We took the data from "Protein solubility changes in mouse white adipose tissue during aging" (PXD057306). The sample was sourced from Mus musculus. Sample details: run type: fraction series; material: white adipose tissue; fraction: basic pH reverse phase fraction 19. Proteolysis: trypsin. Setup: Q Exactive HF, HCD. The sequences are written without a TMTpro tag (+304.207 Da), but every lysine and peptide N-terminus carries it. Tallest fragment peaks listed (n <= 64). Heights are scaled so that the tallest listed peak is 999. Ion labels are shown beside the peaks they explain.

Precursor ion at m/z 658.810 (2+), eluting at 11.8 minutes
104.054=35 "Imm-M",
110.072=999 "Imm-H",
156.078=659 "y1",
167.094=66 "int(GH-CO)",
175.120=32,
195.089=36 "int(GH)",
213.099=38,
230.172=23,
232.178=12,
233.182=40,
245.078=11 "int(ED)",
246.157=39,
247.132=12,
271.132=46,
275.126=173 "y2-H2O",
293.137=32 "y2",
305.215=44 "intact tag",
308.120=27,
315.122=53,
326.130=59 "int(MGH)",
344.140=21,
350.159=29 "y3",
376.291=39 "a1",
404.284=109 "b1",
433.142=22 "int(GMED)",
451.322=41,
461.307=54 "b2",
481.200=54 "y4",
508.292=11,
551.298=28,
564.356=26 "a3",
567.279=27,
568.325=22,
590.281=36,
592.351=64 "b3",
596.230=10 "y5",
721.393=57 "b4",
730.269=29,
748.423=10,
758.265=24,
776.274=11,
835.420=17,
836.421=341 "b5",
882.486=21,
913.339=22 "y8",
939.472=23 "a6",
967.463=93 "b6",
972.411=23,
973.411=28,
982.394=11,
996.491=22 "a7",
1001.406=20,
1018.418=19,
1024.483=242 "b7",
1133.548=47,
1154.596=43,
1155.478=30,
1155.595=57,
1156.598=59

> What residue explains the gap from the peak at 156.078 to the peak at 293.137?
The two peaks differ by 137.059; this matches histidine (H), residue mass 137.059.

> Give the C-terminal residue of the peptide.
H (histidine).

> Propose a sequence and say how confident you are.
VGMEDMGHH
Certainty: 99%

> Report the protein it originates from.
Tubulointerstitial nephritis antigen-like (Tinagl1, Q99JR5), residues 458 to 466.

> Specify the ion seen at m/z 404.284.
You are looking at b1 at m/z 404.284, which corresponds to the first residue (V), charge 1+.

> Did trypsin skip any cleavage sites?
It has none.

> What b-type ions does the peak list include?
b1, b2, b3, b4, b5, b6 and b7.